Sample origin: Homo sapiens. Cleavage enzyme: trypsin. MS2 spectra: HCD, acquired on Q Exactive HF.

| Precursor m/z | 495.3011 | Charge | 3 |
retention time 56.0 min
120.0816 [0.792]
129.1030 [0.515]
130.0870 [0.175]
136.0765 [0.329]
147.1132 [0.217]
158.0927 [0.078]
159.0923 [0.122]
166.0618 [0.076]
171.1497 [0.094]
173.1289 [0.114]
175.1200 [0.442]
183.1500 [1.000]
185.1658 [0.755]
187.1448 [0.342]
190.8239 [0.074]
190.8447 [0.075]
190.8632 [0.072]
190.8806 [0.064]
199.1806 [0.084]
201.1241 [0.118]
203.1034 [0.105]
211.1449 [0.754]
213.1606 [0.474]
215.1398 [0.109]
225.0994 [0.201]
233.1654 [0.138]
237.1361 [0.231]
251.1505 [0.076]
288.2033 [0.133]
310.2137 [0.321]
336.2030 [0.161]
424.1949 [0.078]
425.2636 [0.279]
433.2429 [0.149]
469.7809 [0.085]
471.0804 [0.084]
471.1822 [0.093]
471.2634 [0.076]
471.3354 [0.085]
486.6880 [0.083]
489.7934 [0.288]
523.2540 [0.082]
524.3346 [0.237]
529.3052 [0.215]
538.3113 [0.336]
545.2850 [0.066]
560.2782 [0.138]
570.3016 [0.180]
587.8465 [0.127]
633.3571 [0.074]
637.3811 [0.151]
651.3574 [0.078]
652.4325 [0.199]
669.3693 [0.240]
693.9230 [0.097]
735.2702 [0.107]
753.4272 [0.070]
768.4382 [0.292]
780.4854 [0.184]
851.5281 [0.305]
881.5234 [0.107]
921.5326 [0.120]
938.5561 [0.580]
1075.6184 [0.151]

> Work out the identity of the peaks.
a2: 183.15
int. LV-CO: 185.17
b2: 211.14
y8: 938.56
int. LV: 213.16
y1: 175.12
y9^2+: 538.31
b3: 310.21
y7: 851.53
y3: 425.26
y4: 524.33
int. VH: 237.14
y9-H2O^2+: 529.31
int. HS: 225.10
y5: 652.43
y6: 780.49
int. VVH: 336.20
y9: 1075.62
y11^2+: 637.38
y2: 288.20
y10^2+: 587.85
y8-NH3: 921.53
y12^2+: 693.92
y8^2+: 469.78
int. HSAQ: 424.19
y1-NH3: 158.09
int. HL: 251.15

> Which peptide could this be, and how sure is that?
PLVVHSAQKVHLR (near certain, 99%)

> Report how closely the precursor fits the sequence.
The calculated m/z comes out at 495.3000, for an error of +2.1 ppm.

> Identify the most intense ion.
Peak at m/z 183.1500, assigned a2: the first 2 residues (PL), charge 1+, minus CO.

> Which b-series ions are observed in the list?
b2 and b3.

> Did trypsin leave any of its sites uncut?
Missed cleavages: 1; C-terminal to K9.